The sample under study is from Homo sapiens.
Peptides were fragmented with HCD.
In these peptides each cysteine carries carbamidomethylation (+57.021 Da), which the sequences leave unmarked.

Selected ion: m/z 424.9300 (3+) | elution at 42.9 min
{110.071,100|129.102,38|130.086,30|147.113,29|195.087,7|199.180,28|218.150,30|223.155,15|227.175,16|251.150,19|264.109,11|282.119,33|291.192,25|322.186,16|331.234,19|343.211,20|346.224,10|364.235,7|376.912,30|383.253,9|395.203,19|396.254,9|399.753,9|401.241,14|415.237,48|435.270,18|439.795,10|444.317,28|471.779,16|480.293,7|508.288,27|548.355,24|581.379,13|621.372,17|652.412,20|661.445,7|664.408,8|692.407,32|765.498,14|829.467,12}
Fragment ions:
immonium H 110.071
y1-H2O 129.102
y1-NH3 130.086
y1 147.113
int(GH) 195.087
int(LL-CO) 199.180
y2 218.150
int(HL-CO) 223.155
int(LL) 227.175
int(HL) 251.150
b3-H2O 264.109
b3 282.119
y5 2+ 291.192
int(LAH) 322.186
y3 331.234
int(HLL) 364.235
y10 3+ 376.912
y7 2+ 383.253
b4 395.203
b8 2+ 415.237
int(LLAH) 435.270
y8 2+ 439.795
y4 444.317
b9 2+ 471.779
a5 480.293
b5 508.288
y5 581.379
b6 621.372
y6 652.412
a7 664.408
b7 692.407
y7 765.498
b8 829.467
Peptide: SGHLLLAHIIAK - 0.99
PTMs: none; Intensity explained: 89%; From protein: Transformation/transcription domain-associated protein (TRRAP, Q9Y4A5); Residues: 1882-1893; Protein's organism: Homo sapiens; Observed mass: 1271.768 Da; Order taken from the database: S1-G2